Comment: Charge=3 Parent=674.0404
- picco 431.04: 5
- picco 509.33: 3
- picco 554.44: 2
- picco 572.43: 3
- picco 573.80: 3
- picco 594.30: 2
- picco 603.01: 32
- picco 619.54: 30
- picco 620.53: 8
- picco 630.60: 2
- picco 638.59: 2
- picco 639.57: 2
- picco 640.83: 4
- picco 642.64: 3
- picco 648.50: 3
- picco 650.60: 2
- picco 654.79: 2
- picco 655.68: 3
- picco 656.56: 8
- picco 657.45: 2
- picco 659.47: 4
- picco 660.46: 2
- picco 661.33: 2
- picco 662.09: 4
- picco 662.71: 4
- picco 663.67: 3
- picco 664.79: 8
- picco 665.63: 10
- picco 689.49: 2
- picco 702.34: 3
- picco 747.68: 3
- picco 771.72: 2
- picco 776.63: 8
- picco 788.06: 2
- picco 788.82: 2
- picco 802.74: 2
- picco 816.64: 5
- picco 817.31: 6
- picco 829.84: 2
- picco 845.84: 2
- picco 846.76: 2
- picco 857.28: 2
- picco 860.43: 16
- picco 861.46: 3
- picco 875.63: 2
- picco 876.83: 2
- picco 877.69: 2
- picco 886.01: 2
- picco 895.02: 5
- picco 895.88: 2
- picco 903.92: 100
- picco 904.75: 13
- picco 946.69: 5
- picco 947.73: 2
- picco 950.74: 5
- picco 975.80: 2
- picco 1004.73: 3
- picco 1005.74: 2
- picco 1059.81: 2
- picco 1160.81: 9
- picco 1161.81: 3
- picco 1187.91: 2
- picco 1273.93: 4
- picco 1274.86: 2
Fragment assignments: 903.92 y17(2+), 603.01 y17(3+), 619.54 y5, 860.43 y16(2+), 1160.81 b12, 620.53 y5 M+1, 946.69 b10, 431.04 y7(2+), 816.64 y15(2+), 1273.93 b13, 702.34 y12(2+), 1161.81 b12 M+1, 747.68 y6, 947.73 b10 M+1
Candidates, best first:
  TISSGGDKVTVDLKPFSIR 99%
Mods: none; Chemical formula: C89H150N24O29; Theoretical neutral mass: 2019.1001 Da; Share of listed intensity explained: 58%; Bonds covered: 8 of 18; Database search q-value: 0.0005

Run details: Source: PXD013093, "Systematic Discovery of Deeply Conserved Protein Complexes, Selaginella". The sample analysed here came from Selaginella moellendorffii. Sample conditions: run type: fraction series; material: green tissue; extract: native protein extract, size exclusion chromatography; fraction: SEC fraction 23. The digestion used trypsin. The instrument used was Orbitrap Fusion Lumos. Expect fragment mass errors of up to 0.5 m/z.